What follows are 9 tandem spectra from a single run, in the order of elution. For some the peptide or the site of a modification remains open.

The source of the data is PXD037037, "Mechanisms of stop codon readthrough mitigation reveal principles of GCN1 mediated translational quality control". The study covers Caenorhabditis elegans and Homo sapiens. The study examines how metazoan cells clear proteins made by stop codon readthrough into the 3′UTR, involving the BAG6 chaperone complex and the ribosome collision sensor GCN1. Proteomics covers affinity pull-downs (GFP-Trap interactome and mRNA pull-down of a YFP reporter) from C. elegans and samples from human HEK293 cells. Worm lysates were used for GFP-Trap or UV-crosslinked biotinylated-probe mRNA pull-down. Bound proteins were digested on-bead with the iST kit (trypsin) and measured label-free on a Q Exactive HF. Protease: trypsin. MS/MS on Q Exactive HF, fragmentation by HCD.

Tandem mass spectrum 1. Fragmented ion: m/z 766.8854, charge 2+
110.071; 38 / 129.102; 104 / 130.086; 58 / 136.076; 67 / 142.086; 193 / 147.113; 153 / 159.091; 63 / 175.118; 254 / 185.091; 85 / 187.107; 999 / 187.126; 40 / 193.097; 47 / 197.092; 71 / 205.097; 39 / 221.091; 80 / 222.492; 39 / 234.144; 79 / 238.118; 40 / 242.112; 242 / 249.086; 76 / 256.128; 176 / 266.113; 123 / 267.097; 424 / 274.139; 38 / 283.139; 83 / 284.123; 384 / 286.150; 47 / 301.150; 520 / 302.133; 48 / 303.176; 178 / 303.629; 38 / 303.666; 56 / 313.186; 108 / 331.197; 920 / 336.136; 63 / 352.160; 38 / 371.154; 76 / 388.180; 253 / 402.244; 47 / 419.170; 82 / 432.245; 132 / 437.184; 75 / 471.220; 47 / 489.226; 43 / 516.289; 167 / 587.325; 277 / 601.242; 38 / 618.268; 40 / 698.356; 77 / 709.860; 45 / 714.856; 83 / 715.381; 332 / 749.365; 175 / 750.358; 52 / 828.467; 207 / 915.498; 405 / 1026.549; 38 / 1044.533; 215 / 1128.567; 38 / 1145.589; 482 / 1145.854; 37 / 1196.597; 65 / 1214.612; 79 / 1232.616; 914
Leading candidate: NK[Carboxymethyl]STESLQANVQR
Reliability: 0.75
Other possibilities: anything else (0.25)
Precursor neutral mass: 1531.756 Da
Interpreted peaks:
110.071; 38 (n/a) / 129.102; 104 (n/a) / 130.086; 58 (n/a) / 136.076; 67 (n/a) / 142.086; 193 (n/a) / 147.113; 153 (n/a) / 159.091; 63 (n/a) / 175.118; 254 (y1) / 185.091; 85 (n/a) / 187.107; 999 (n/a) / 187.126; 40 (n/a) / 193.097; 47 (n/a) / 197.092; 71 (n/a) / 205.097; 39 (n/a) / 221.091; 80 (n/a) / 222.492; 39 (n/a) / 234.144; 79 (n/a) / 238.118; 40 (n/a) / 242.112; 242 (n/a) / 249.086; 76 (n/a) / 256.128; 176 (int(K[Carboxymethyl]S-H2O)) / 266.113; 123 (n/a) / 267.097; 424 (n/a) / 274.139; 38 (int(K[Carboxymethyl]S)) / 283.139; 83 (b2-H2O) / 284.123; 384 (b2-NH3) / 286.150; 47 (y2-NH3) / 301.150; 520 (b2) / 302.133; 48 (n/a) / 303.176; 178 (y2) / 303.629; 38 (n/a) / 303.666; 56 (n/a) / 313.186; 108 (int(LQA)) / 331.197; 920 (n/a) / 336.136; 63 (n/a) / 352.160; 38 (n/a) / 371.154; 76 (b3-NH3) / 388.180; 253 (b3) / 402.244; 47 (y3) / 419.170; 82 (n/a) / 432.245; 132 (n/a) / 437.184; 75 (n/a) / 471.220; 47 (b4-H2O) / 489.226; 43 (b4) / 516.289; 167 (y4) / 587.325; 277 (y5) / 601.242; 38 (b5-NH3) / 618.268; 40 (b5) / 698.356; 77 (y6-NH3) / 709.860; 45 (y12 2+) / 714.856; 83 (n/a) / 715.381; 332 (y6) / 749.365; 175 (n/a) / 750.358; 52 (n/a) / 828.467; 207 (y7) / 915.498; 405 (y8) / 1026.549; 38 (n/a) / 1044.533; 215 (y9) / 1128.567; 38 (y10-NH3) / 1145.589; 482 (y10) / 1145.854; 37 (n/a) / 1196.597; 65 (n/a) / 1214.612; 79 (y11-H2O) / 1232.616; 914 (y11)

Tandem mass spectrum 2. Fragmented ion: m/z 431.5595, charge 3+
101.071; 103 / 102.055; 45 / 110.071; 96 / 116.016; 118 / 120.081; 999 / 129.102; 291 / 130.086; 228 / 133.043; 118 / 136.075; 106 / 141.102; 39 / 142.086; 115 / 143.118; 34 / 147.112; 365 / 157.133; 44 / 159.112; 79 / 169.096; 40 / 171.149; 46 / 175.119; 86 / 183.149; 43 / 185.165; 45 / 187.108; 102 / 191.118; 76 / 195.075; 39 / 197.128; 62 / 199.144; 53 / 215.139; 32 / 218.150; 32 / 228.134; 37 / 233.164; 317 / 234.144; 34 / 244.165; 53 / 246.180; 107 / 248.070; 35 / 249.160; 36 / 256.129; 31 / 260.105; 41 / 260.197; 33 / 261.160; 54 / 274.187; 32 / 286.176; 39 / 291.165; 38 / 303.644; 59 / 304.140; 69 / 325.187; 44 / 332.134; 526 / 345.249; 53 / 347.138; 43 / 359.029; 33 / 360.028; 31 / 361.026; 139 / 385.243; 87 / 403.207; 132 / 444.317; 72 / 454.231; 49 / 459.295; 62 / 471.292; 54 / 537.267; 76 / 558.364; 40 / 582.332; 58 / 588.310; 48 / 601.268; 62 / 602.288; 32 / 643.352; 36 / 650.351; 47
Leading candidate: K[Carboxymethyl]VVGC[Carbamidomethyl]SC[Carbamidomethyl]VVVK
Reliability: 0.75
Other possibilities: anything else (0.25)
Precursor neutral mass: 1291.657 Da
Interpreted peaks:
101.071; 103 (n/a) / 102.055; 45 (n/a) / 110.071; 96 (n/a) / 116.016; 118 (n/a) / 120.081; 999 (n/a) / 129.102; 291 (y1-H2O) / 130.086; 228 (y1-NH3) / 133.043; 118 (Imm-C(cam)) / 136.075; 106 (n/a) / 141.102; 39 (n/a) / 142.086; 115 (n/a) / 143.118; 34 (n/a) / 147.112; 365 (y1) / 157.133; 44 (n/a) / 159.112; 79 (a1) / 169.096; 40 (n/a) / 171.149; 46 (n/a) / 175.119; 86 (n/a) / 183.149; 43 (n/a) / 185.165; 45 (n/a) / 187.108; 102 (n/a) / 191.118; 76 (n/a) / 195.075; 39 (n/a) / 197.128; 62 (n/a) / 199.144; 53 (n/a) / 215.139; 32 (n/a) / 218.150; 32 (n/a) / 228.134; 37 (n/a) / 233.164; 317 (n/a) / 234.144; 34 (n/a) / 244.165; 53 (n/a) / 246.180; 107 (y2) / 248.070; 35 (n/a) / 249.160; 36 (n/a) / 256.129; 31 (n/a) / 260.105; 41 (n/a) / 260.197; 33 (n/a) / 261.160; 54 (n/a) / 274.187; 32 (n/a) / 286.176; 39 (b2) / 291.165; 38 (n/a) / 303.644; 59 (n/a) / 304.140; 69 (n/a) / 325.187; 44 (n/a) / 332.134; 526 (n/a) / 345.249; 53 (y3) / 347.138; 43 (n/a) / 359.029; 33 (n/a) / 360.028; 31 (n/a) / 361.026; 139 (n/a) / 385.243; 87 (b3) / 403.207; 132 (n/a) / 444.317; 72 (y4) / 454.231; 49 (n/a) / 459.295; 62 (n/a) / 471.292; 54 (n/a) / 537.267; 76 (n/a) / 558.364; 40 (n/a) / 582.332; 58 (n/a) / 588.310; 48 (n/a) / 601.268; 62 (n/a) / 602.288; 32 (n/a) / 643.352; 36 (n/a) / 650.351; 47 (n/a)

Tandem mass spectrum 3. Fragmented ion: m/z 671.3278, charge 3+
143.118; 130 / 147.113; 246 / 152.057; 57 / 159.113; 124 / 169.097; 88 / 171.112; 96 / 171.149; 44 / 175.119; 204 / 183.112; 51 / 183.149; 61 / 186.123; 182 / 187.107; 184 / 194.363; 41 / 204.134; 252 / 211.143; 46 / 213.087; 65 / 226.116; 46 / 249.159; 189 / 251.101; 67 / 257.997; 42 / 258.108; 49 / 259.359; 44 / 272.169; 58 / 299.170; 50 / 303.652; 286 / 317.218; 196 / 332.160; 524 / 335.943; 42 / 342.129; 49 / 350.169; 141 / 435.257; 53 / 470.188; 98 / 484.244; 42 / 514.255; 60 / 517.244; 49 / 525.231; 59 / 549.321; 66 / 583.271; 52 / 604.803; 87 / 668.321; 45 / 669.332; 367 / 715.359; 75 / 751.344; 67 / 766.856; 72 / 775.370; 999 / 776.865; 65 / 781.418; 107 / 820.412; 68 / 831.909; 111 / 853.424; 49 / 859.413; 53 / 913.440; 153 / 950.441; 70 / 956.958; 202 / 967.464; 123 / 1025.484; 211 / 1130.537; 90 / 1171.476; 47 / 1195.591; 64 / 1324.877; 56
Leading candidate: VSYIPDEQIAQGPEN[Ammonia-loss]GRR
Reliability: 0.35
Other possibilities: anything else (0.65)
Precursor neutral mass: 2010.962 Da
Interpreted peaks:
143.118; 130 (n/a) / 147.113; 246 (n/a) / 152.057; 57 (n/a) / 159.113; 124 (a2) / 169.097; 88 (b2-H2O) / 171.112; 96 (n/a) / 171.149; 44 (n/a) / 175.119; 204 (y1) / 183.112; 51 (n/a) / 183.149; 61 (int(IP-CO)) / 186.123; 182 (n/a) / 187.107; 184 (b2) / 194.363; 41 (n/a) / 204.134; 252 (n/a) / 211.143; 46 (int(IP)) / 213.087; 65 (int(PD)) / 226.116; 46 (n/a) / 249.159; 189 (n/a) / 251.101; 67 (int(SY)) / 257.997; 42 (n/a) / 258.108; 49 (int(EQ)) / 259.359; 44 (n/a) / 272.169; 58 (n/a) / 299.170; 50 (n/a) / 303.652; 286 (n/a) / 317.218; 196 (n/a) / 332.160; 524 (b3-H2O) / 335.943; 42 (n/a) / 342.129; 49 (int(PDE)) / 350.169; 141 (b3) / 435.257; 53 (n/a) / 470.188; 98 (int(PDEQ)) / 484.244; 42 (y9 2+) / 514.255; 60 (n/a) / 517.244; 49 (n/a) / 525.231; 59 (n/a) / 549.321; 66 (n/a) / 583.271; 52 (int(PDEQI)) / 604.803; 87 (y11 2+) / 668.321; 45 (n/a) / 669.332; 367 (y12 2+) / 715.359; 75 (n/a) / 751.344; 67 (y7-NH3) / 766.856; 72 (y14-NH3 2+) / 775.370; 999 (y14 2+) / 776.865; 65 (n/a) / 781.418; 107 (n/a) / 820.412; 68 (n/a) / 831.909; 111 (y15 2+) / 853.424; 49 (n/a) / 859.413; 53 (n/a) / 913.440; 153 (y16 2+) / 950.441; 70 (y9-NH3) / 956.958; 202 (y17 2+) / 967.464; 123 (y9) / 1025.484; 211 (n/a) / 1130.537; 90 (n/a) / 1171.476; 47 (n/a) / 1195.591; 64 (n/a) / 1324.877; 56 (n/a)

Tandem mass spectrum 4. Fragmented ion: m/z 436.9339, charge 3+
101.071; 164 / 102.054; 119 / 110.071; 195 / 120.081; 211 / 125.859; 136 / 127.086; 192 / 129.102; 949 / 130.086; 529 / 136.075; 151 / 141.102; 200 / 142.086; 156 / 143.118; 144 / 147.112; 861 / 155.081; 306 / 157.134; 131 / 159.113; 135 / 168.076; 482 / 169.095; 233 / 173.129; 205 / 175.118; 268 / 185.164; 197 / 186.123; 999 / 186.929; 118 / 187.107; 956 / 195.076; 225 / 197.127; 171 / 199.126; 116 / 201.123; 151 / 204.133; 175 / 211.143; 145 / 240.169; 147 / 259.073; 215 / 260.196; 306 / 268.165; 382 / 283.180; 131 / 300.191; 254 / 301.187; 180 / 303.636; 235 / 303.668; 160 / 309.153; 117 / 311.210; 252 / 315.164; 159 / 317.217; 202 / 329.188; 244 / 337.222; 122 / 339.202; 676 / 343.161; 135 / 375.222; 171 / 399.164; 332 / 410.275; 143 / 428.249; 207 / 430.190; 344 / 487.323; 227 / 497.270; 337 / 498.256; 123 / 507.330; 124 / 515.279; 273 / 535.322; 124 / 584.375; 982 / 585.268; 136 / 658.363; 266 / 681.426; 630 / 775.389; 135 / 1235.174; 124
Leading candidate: LK[Carboxymethyl]QSLPPGLAVK
Reliability: 0.75
Other possibilities: anything else (0.25)
Precursor neutral mass: 1307.780 Da
Interpreted peaks:
101.071; 164 (Imm-Q) / 102.054; 119 (n/a) / 110.071; 195 (n/a) / 120.081; 211 (n/a) / 125.859; 136 (n/a) / 127.086; 192 (n/a) / 129.102; 949 (y1-H2O) / 130.086; 529 (y1-NH3) / 136.075; 151 (n/a) / 141.102; 200 (n/a) / 142.086; 156 (b2-NH3 2+) / 143.118; 144 (n/a) / 147.112; 861 (y1) / 155.081; 306 (n/a) / 157.134; 131 (n/a) / 159.113; 135 (y3 2+) / 168.076; 482 (n/a) / 169.095; 233 (n/a) / 173.129; 205 (n/a) / 175.118; 268 (n/a) / 185.164; 197 (n/a) / 186.123; 999 (n/a) / 186.929; 118 (n/a) / 187.107; 956 (n/a) / 195.076; 225 (n/a) / 197.127; 171 (n/a) / 199.126; 116 (n/a) / 201.123; 151 (n/a) / 204.133; 175 (n/a) / 211.143; 145 (n/a) / 240.169; 147 (n/a) / 259.073; 215 (n/a) / 260.196; 306 (n/a) / 268.165; 382 (int(PGL)) / 283.180; 131 (n/a) / 300.191; 254 (b2) / 301.187; 180 (n/a) / 303.636; 235 (n/a) / 303.668; 160 (n/a) / 309.153; 117 (n/a) / 311.210; 252 (n/a) / 315.164; 159 (n/a) / 317.217; 202 (y3) / 329.188; 244 (n/a) / 337.222; 122 (n/a) / 339.202; 676 (int(PGLA)) / 343.161; 135 (n/a) / 375.222; 171 (n/a) / 399.164; 332 (n/a) / 410.275; 143 (n/a) / 428.249; 207 (b3) / 430.190; 344 (n/a) / 487.323; 227 (y5) / 497.270; 337 (b4-H2O) / 498.256; 123 (b4-NH3) / 507.330; 124 (n/a) / 515.279; 273 (b4) / 535.322; 124 (int(PPGLAV)) / 584.375; 982 (y6) / 585.268; 136 (n/a) / 658.363; 266 (n/a) / 681.426; 630 (y7) / 775.389; 135 (n/a) / 1235.174; 124 (n/a)

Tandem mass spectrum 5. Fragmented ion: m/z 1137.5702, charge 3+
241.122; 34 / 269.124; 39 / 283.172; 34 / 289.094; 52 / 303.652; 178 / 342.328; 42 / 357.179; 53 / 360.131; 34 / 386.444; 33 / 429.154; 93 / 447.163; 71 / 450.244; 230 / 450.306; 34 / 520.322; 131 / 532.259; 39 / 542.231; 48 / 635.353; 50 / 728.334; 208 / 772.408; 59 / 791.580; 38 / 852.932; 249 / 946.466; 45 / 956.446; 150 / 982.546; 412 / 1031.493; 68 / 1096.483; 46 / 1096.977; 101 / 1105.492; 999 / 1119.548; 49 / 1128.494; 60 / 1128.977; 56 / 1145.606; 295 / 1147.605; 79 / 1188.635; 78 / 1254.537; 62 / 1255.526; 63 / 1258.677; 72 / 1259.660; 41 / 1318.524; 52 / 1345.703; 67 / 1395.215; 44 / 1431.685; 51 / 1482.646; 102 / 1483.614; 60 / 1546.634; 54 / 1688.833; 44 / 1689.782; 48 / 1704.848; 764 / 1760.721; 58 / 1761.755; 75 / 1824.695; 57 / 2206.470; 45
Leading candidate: not identified
Precursor neutral mass: 3409.689 Da

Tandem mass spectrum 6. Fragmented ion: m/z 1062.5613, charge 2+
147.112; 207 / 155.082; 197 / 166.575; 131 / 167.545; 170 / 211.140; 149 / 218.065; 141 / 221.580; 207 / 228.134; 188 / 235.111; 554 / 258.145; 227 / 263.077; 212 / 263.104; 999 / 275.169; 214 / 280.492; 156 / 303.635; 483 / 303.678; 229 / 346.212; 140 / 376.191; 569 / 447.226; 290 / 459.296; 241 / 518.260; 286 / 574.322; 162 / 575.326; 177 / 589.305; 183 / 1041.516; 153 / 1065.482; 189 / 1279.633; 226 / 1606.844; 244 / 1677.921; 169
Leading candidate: M[Dioxidation]VLAAAGGVEHQQLLDLAQK
Reliability: 0.90
Precursor neutral mass: 2123.108 Da
Interpreted peaks:
147.112; 207 (y1) / 155.082; 197 (n/a) / 166.575; 131 (n/a) / 167.545; 170 (n/a) / 211.140; 149 (n/a) / 218.065; 141 (n/a) / 221.580; 207 (n/a) / 228.134; 188 (n/a) / 235.111; 554 (a2) / 258.145; 227 (y2-NH3) / 263.077; 212 (n/a) / 263.104; 999 (b2) / 275.169; 214 (y2) / 280.492; 156 (n/a) / 303.635; 483 (n/a) / 303.678; 229 (n/a) / 346.212; 140 (y3) / 376.191; 569 (b3) / 447.226; 290 (b4) / 459.296; 241 (y4) / 518.260; 286 (b5) / 574.322; 162 (y5) / 575.326; 177 (n/a) / 589.305; 183 (b6) / 1041.516; 153 (n/a) / 1065.482; 189 (n/a) / 1279.633; 226 (n/a) / 1606.844; 244 (y15) / 1677.921; 169 (y16)

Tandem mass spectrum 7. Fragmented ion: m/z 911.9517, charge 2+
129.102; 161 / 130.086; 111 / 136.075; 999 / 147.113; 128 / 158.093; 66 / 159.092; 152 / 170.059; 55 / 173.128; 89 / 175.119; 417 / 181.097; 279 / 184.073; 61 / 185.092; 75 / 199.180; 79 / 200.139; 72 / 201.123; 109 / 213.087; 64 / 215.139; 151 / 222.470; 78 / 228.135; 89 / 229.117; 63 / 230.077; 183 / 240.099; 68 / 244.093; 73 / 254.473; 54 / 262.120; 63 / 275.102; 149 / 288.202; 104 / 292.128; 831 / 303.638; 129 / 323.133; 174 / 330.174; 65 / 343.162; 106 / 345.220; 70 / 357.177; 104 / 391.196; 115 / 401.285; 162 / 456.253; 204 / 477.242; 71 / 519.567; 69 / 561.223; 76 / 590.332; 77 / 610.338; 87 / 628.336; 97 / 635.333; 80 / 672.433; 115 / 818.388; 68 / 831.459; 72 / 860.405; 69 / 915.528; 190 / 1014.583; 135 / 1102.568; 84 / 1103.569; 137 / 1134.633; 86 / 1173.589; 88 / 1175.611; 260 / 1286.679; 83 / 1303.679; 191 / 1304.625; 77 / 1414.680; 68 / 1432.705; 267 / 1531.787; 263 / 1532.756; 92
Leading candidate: YQVEQ[Deamidated]C[Carbamidomethyl]VNEASIIIR
Reliability: 0.90
Precursor neutral mass: 1821.889 Da
Interpreted peaks:
129.102; 161 (n/a) / 130.086; 111 (n/a) / 136.075; 999 (Imm-Y) / 147.113; 128 (n/a) / 158.093; 66 (y1-NH3) / 159.092; 152 (n/a) / 170.059; 55 (n/a) / 173.128; 89 (int(SI-CO)) / 175.119; 417 (y1) / 181.097; 279 (n/a) / 184.073; 61 (n/a) / 185.092; 75 (n/a) / 199.180; 79 (n/a) / 200.139; 72 (int(QV-CO)) / 201.123; 109 (int(SI)) / 213.087; 64 (n/a) / 215.139; 151 (n/a) / 222.470; 78 (n/a) / 228.135; 89 (int(QV)) / 229.117; 63 (int(VE)) / 230.077; 183 (n/a) / 240.099; 68 (n/a) / 244.093; 73 (int(NE)) / 254.473; 54 (n/a) / 262.120; 63 (n/a) / 275.102; 149 (b2-NH3) / 288.202; 104 (y2) / 292.128; 831 (b2) / 303.638; 129 (n/a) / 323.133; 174 (n/a) / 330.174; 65 (n/a) / 343.162; 106 (int(VNE)) / 345.220; 70 (n/a) / 357.177; 104 (int(QVE)) / 391.196; 115 (b3) / 401.285; 162 (y3) / 456.253; 204 (n/a) / 477.242; 71 (n/a) / 519.567; 69 (n/a) / 561.223; 76 (n/a) / 590.332; 77 (n/a) / 610.338; 87 (n/a) / 628.336; 97 (n/a) / 635.333; 80 (n/a) / 672.433; 115 (y6) / 818.388; 68 (n/a) / 831.459; 72 (n/a) / 860.405; 69 (n/a) / 915.528; 190 (y8) / 1014.583; 135 (y9) / 1102.568; 84 (n/a) / 1103.569; 137 (n/a) / 1134.633; 86 (n/a) / 1173.589; 88 (n/a) / 1175.611; 260 (n/a) / 1286.679; 83 (n/a) / 1303.679; 191 (y11) / 1304.625; 77 (n/a) / 1414.680; 68 (y12-H2O) / 1432.705; 267 (y12) / 1531.787; 263 (y13) / 1532.756; 92 (n/a)

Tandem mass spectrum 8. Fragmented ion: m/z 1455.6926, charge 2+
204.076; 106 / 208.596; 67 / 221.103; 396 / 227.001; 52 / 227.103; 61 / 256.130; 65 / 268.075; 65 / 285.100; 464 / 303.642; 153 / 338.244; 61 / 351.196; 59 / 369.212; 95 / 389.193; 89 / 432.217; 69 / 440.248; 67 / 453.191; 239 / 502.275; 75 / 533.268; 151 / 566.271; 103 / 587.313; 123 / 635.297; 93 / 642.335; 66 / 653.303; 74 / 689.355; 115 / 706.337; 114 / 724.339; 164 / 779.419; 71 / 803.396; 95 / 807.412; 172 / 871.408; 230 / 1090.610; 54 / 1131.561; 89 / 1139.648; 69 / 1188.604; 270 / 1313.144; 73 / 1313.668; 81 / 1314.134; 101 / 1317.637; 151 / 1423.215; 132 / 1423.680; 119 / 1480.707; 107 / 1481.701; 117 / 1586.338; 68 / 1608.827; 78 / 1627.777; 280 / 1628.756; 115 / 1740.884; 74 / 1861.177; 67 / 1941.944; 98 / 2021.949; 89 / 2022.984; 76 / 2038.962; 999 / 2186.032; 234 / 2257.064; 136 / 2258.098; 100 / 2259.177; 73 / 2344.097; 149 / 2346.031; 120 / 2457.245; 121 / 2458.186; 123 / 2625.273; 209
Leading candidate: M[Oxidation]HPALSAFPSNIFYEGSLQNGVTAADR with an M+1 precursor
Reliability: 0.98
Precursor neutral mass: 2909.371 Da (M+1 peak)
Interpreted peaks:
204.076; 106 (n/a) / 208.596; 67 (n/a) / 221.103; 396 (b2-CH4SO) / 227.001; 52 (n/a) / 227.103; 61 (n/a) / 256.130; 65 (n/a) / 268.075; 65 (n/a) / 285.100; 464 (b2) / 303.642; 153 (n/a) / 338.244; 61 (n/a) / 351.196; 59 (n/a) / 369.212; 95 (int(PALS)) / 389.193; 89 (b4-CH4SO) / 432.217; 69 (y4) / 440.248; 67 (int(PALSA)) / 453.191; 239 (b4) / 502.275; 75 (b5-CH4SO) / 533.268; 151 (y5) / 566.271; 103 (b5) / 587.313; 123 (int(PALSAF)) / 635.297; 93 (b6-H2O) / 642.335; 66 (n/a) / 653.303; 74 (b6) / 689.355; 115 (y7) / 706.337; 114 (b7-H2O) / 724.339; 164 (b7) / 779.419; 71 (n/a) / 803.396; 95 (y8) / 807.412; 172 (b8-CH4SO) / 871.408; 230 (b8) / 1090.610; 54 (n/a) / 1131.561; 89 (y11) / 1139.648; 69 (n/a) / 1188.604; 270 (y12) / 1313.144; 73 (y25 2+) / 1313.668; 81 (n/a) / 1314.134; 101 (n/a) / 1317.637; 151 (y13) / 1423.215; 132 (n/a) / 1423.680; 119 (n/a) / 1480.707; 107 (y14) / 1481.701; 117 (y14 iso1) / 1586.338; 68 (n/a) / 1608.827; 78 (n/a) / 1627.777; 280 (y15) / 1628.756; 115 (n/a) / 1740.884; 74 (n/a) / 1861.177; 67 (n/a) / 1941.944; 98 (y18) / 2021.949; 89 (y19-NH3) / 2022.984; 76 (n/a) / 2038.962; 999 (y19) / 2186.032; 234 (y20) / 2257.064; 136 (y21) / 2258.098; 100 (n/a) / 2259.177; 73 (n/a) / 2344.097; 149 (y22) / 2346.031; 120 (n/a) / 2457.245; 121 (n/a) / 2458.186; 123 (n/a) / 2625.273; 209 (y25)

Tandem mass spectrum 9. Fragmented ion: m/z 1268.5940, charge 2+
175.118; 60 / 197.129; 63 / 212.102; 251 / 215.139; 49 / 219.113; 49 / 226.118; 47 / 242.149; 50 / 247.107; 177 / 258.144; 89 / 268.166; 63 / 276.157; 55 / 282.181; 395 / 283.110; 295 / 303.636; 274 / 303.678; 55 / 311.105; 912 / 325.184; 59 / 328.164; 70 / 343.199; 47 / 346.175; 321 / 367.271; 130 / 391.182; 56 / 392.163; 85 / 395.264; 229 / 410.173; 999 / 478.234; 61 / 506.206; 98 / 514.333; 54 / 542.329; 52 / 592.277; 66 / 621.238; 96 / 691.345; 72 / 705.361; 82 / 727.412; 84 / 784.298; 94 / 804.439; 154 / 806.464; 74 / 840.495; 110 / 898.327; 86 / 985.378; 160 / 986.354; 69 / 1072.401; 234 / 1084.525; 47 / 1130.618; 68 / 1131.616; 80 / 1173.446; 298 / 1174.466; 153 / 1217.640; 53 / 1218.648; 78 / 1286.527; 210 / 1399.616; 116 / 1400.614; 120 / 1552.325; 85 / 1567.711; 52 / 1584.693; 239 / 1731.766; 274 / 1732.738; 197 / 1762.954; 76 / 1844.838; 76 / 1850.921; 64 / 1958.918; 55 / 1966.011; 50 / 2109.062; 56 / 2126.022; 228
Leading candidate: M[Oxidation]YVPALIFGQLLTSSNYDDDEK with an M+1 precursor
Reliability: 0.90
Precursor neutral mass: 2535.173 Da (M+1 peak)
Interpreted peaks:
175.118; 60 (n/a) / 197.129; 63 (int(VP)) / 212.102; 251 (n/a) / 215.139; 49 (int(LT)) / 219.113; 49 (n/a) / 226.118; 47 (n/a) / 242.149; 50 (int(QL)) / 247.107; 177 (b2-CH4SO) / 258.144; 89 (y2-H2O) / 268.166; 63 (int(VPA)) / 276.157; 55 (y2) / 282.181; 395 (int(PAL)) / 283.110; 295 (a2) / 303.636; 274 (n/a) / 303.678; 55 (n/a) / 311.105; 912 (b2) / 325.184; 59 (n/a) / 328.164; 70 (n/a) / 343.199; 47 (n/a) / 346.175; 321 (b3-CH4SO) / 367.271; 130 (n/a) / 391.182; 56 (y3) / 392.163; 85 (b3-H2O) / 395.264; 229 (int(PALI)) / 410.173; 999 (b3) / 478.234; 61 (n/a) / 506.206; 98 (y4) / 514.333; 54 (n/a) / 542.329; 52 (int(PALIF)) / 592.277; 66 (n/a) / 621.238; 96 (y5) / 691.345; 72 (b6) / 705.361; 82 (n/a) / 727.412; 84 (n/a) / 784.298; 94 (y6) / 804.439; 154 (b7) / 806.464; 74 (n/a) / 840.495; 110 (n/a) / 898.327; 86 (y7) / 985.378; 160 (y8) / 986.354; 69 (n/a) / 1072.401; 234 (y9) / 1084.525; 47 (n/a) / 1130.618; 68 (n/a) / 1131.616; 80 (n/a) / 1173.446; 298 (y10) / 1174.466; 153 (n/a) / 1217.640; 53 (n/a) / 1218.648; 78 (n/a) / 1286.527; 210 (y11) / 1399.616; 116 (y12) / 1400.614; 120 (y12 iso1) / 1552.325; 85 (n/a) / 1567.711; 52 (n/a) / 1584.693; 239 (y14) / 1731.766; 274 (y15) / 1732.738; 197 (n/a) / 1762.954; 76 (n/a) / 1844.838; 76 (y16) / 1850.921; 64 (n/a) / 1958.918; 55 (n/a) / 1966.011; 50 (n/a) / 2109.062; 56 (n/a) / 2126.022; 228 (y19)